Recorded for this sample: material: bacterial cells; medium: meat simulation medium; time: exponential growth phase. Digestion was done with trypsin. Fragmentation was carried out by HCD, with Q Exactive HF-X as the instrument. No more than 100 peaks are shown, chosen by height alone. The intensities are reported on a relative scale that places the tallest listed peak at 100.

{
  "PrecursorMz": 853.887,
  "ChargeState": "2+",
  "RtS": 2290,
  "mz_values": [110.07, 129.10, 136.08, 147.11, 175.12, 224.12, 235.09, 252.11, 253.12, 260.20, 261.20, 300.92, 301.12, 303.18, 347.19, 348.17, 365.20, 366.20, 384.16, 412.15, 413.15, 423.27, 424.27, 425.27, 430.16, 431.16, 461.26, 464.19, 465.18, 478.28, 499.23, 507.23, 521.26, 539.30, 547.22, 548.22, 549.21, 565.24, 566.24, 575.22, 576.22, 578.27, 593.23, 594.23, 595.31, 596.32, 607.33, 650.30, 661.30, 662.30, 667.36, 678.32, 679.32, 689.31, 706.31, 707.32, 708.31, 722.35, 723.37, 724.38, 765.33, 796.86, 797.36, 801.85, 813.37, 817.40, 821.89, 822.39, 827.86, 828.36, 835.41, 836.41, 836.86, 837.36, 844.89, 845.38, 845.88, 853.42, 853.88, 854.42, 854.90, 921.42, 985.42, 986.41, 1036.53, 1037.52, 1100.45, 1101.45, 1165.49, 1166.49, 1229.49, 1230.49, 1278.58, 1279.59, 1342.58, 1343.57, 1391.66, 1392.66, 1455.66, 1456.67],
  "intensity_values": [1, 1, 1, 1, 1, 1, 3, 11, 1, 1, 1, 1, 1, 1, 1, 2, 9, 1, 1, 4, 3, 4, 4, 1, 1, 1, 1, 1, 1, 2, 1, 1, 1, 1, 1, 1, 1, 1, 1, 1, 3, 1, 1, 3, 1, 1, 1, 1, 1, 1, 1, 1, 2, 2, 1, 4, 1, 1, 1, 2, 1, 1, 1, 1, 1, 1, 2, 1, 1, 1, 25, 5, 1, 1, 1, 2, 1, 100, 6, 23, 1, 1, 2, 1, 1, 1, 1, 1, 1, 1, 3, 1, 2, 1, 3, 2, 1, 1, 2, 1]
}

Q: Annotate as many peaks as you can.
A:
175.12 → y1
303.18 → y3
521.26 → y5
650.30 → y6
765.33 → y7
985.42 → y9
1100.45 → y10
1229.49 → y11
1342.58 → y12
1455.66 → y13
796.86 → y14(2+)
252.11 → b2
365.20 → b3
478.28 → b4
607.33 → b5
722.35 → b6
921.42 → y9-64
1165.49 → y11-64
1278.58 → y12-64
1391.66 → y13-64
235.09 → b2-17
347.19 → b3-18
348.17 → b3-17
461.26 → b4-17
224.12 → a2
821.89 → prec-64(2+)
844.89 → prec-18(2+)
845.38 → prec-17(2+)
853.88 → prec(2+)
110.07 → imm(H)
136.08 → imm(Y)
253.12 → b2 M+1
366.20 → b3 M+1
797.36 → y14(2+) M+1
822.39 → prec-64(2+) M+1
845.88 → prec-17(2+) M+1
986.41 → y9 M+1
1101.45 → y10 M+1
1166.49 → y11-64 M+1
1230.49 → y11 M+1
1279.59 → y12-64 M+1
1343.57 → y12 M+1
1392.66 → y13-64 M+1
1456.67 → y13 M+1

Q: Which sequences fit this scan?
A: {"NHLIEDGYDEAM[Oxidation]GAR": "99%"}